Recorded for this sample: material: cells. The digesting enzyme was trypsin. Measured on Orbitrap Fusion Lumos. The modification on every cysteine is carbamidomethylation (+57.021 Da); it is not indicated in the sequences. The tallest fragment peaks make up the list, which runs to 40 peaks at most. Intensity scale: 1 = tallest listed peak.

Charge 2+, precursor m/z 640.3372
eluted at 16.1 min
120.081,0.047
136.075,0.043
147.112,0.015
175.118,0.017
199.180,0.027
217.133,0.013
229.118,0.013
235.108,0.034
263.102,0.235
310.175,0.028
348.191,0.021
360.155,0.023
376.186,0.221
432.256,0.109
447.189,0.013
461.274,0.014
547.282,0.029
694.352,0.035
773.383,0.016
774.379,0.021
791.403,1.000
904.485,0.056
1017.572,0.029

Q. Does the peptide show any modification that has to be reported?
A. No modifications to list.

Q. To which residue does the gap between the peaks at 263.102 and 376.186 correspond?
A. For a gap of 113.084, the match is leucine or isoleucine (L/I), with residue mass 113.084.

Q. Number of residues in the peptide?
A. Residues: 11.

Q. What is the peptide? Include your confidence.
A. FDLIPFDSLGR - near certain

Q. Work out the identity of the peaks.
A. 120.081 (immonium F), 175.118 (y1), 229.118 (internal-DL), 235.108 (a2), 263.102 (b2), 348.191 (a3), 360.155 (internal-PFD), 376.186 (b3), 432.256 (y4), 447.189 (internal-PFDS), 547.282 (y5), 694.352 (y6), 774.379 (y7-NH3), 791.403 (y7), 904.485 (y8), 1017.572 (y9)

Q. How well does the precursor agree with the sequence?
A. Theoretical m/z 640.3377; mass error -0.8 ppm.